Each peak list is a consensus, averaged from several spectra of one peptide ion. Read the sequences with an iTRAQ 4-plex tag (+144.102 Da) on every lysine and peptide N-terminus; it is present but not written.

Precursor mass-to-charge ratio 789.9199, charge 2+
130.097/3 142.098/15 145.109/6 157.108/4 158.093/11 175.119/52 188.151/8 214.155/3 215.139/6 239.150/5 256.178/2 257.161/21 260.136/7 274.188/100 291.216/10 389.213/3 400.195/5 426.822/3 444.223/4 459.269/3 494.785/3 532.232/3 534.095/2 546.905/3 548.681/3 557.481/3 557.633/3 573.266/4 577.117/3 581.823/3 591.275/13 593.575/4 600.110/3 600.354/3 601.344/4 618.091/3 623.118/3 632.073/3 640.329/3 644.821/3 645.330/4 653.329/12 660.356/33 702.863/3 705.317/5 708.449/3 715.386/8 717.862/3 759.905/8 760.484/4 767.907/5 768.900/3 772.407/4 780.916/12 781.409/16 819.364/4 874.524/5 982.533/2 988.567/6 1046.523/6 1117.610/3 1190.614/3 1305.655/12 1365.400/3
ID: DTTENNKVDVR
Assignment confidence: high
Competing matches: none
Modifications: only the fixed ones; Elemental formula: C59[13C]6H111N19[15N]2O24; Bonds covered: 8 of 10
Fragment assignments:
* 145.11 = intact tag
* 157.11 = y1-H2O
* 158.09 = y1-NH3
* 175.12 = y1
* 256.18 = y2-H2O
* 257.16 = y2-NH3
* 260.14 = b1
* 274.19 = y2
* 389.21 = y3
* 444.22 = b3-H2O
* 494.79 = y7++
* 573.27 = b4-H2O
* 591.28 = b4
* 600.35 = int NNKV
* 601.34 = int NKVD
* 644.82 = b9-NH3++
* 653.33 = b9++
* 660.36 = y10++
* 702.86 = b10++
* 705.32 = b5
* 760.48 = y5
* 780.92 = precursor-H2O++
* 781.41 = precursor-NH3++
* 819.36 = b6
* 874.52 = y6
* 988.57 = y7
* 1117.61 = y8
* 1305.66 = b9

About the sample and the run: Sample from Plasmodium falciparum. Fragmentation by HCD.